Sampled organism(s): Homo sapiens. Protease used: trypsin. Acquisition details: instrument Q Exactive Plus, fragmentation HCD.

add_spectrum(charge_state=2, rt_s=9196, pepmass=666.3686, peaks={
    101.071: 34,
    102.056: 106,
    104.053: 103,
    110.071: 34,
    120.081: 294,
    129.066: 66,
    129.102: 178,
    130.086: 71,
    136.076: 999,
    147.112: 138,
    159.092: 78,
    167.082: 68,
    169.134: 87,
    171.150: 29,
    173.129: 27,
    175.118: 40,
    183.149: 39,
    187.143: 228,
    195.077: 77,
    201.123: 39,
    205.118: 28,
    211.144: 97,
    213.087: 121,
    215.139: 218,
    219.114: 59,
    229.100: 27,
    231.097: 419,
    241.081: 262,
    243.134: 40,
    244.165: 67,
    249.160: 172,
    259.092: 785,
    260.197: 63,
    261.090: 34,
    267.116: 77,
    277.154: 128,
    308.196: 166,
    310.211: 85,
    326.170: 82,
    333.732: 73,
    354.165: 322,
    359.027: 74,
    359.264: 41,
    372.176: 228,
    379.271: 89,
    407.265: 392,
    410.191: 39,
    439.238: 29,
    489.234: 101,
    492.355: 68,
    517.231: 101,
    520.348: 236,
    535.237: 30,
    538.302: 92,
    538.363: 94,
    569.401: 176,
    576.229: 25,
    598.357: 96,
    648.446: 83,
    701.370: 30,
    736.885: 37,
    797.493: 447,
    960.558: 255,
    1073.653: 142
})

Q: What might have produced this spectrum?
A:
- EELYMPPLVIK (very high)

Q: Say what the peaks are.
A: 102.056 (a1) | 104.053 (M immonium) | 129.102 (y1-H2O) | 130.086 (y1-NH3) | 136.076 (Y immonium) | 147.112 (y1) | 183.149 (internal PL-CO) | 211.144 (internal PL) | 215.139 (internal EL-CO) | 229.100 (internal MP) | 231.097 (a2) | 241.081 (b2-H2O) | 243.134 (internal EL) | 249.160 (internal LY-CO) | 259.092 (b2) | 260.197 (y2) | 277.154 (internal LY) | 308.196 (internal PPL) | 310.211 (internal PLV) | 333.732 (y6++) | 354.165 (b3-H2O) | 359.264 (y3) | 372.176 (b3) | 407.265 (internal PPLV) | 439.238 (internal MPPL) | 517.231 (b4-H2O) | 520.348 (internal PPLVI) | 535.237 (b4) | 569.401 (y5) | 797.493 (y7) | 960.558 (y8)

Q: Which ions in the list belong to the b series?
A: b2, b3 and b4.

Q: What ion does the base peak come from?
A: The signal at m/z 136.076 is annotated Y immonium: the immonium ion of tyrosine.

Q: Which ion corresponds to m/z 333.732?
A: m/z 333.732 is y6++: the last 6 residues (PPLVIK), charge 2+.